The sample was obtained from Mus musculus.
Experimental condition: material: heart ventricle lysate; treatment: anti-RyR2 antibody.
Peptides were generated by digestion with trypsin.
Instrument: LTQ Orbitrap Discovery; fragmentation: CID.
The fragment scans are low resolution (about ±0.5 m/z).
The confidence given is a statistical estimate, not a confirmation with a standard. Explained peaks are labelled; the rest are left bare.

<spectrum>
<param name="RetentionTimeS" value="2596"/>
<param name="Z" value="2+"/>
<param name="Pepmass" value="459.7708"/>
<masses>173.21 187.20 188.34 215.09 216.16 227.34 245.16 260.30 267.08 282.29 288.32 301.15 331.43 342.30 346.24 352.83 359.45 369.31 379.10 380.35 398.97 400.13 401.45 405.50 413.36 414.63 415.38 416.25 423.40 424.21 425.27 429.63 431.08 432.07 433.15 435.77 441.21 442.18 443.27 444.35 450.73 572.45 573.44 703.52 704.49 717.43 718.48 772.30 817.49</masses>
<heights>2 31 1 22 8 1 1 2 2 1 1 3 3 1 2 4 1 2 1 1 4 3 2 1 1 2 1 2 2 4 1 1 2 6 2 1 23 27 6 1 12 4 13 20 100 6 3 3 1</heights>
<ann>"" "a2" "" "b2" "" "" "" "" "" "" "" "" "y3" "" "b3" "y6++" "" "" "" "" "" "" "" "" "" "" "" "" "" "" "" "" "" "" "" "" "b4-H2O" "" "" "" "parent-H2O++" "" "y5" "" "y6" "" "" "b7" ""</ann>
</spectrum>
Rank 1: TLMLQ[Deamidated]IAK
Est. probability: 0.95
Alternative assignments: -
Modified residues: deamidation on Q5 | Molecular formula: C41H75N9O12S | Bonds covered: 4 of 7 | From protein: Troponin I, cardiac muscle (Tnni3, P48787) | Protein's organism: Mus musculus | Order not shown by the fragments: T1-L2, L4-Q5, I6-A7